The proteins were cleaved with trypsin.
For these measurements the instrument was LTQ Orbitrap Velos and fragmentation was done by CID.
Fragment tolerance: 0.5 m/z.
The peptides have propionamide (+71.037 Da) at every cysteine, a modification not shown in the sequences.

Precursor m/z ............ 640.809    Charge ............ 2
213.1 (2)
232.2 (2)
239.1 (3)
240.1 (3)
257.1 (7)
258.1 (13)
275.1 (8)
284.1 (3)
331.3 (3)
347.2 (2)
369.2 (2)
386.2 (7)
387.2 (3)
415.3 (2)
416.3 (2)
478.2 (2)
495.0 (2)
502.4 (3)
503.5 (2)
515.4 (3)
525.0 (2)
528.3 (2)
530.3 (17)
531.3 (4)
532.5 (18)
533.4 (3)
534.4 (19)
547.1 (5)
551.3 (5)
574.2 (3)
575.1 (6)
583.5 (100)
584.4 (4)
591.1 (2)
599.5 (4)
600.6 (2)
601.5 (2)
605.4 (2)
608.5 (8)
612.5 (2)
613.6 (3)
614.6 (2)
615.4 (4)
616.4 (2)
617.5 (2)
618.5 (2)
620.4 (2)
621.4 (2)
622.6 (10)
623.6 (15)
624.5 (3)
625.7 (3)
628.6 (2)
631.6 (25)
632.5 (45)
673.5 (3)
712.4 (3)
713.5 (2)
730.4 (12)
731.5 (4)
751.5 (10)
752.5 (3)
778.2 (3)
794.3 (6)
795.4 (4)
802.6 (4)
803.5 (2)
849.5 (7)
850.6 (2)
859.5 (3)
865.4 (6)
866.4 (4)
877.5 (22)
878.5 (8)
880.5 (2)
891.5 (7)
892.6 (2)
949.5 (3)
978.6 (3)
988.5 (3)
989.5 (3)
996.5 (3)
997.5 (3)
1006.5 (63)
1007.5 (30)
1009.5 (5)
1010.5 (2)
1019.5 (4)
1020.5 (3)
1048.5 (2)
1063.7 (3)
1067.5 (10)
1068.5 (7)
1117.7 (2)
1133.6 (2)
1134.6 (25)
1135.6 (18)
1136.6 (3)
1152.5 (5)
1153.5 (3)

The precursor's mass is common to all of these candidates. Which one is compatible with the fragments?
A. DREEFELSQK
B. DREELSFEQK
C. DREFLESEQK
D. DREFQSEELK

B, namely DREELSFEQK.

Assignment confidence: very high, 99%
Ions assigned: 275.1 y2; 386.2 y3-H2O; 530.3 b4; 531.3 b4 isotope; 534.4 y4-NH3; 551.3 y4; 583.5 y9^2+; 615.4 a5; 620.4 y5-H2O; 621.4 y5-NH3; 631.6 prec-H2O^2+; 712.4 b6-H2O; 730.4 b6; 731.5 b6 isotope; 751.5 y6; 752.5 y6 isotope; 849.5 a7; 859.5 b7-H2O; 877.5 b7; 878.5 b7 isotope; 880.5 y7; 988.5 b8-H2O; 1006.5 b8; 1007.5 b8 isotope; 1009.5 y8; 1010.5 y8 isotope; 1134.6 b9; 1135.6 b9 isotope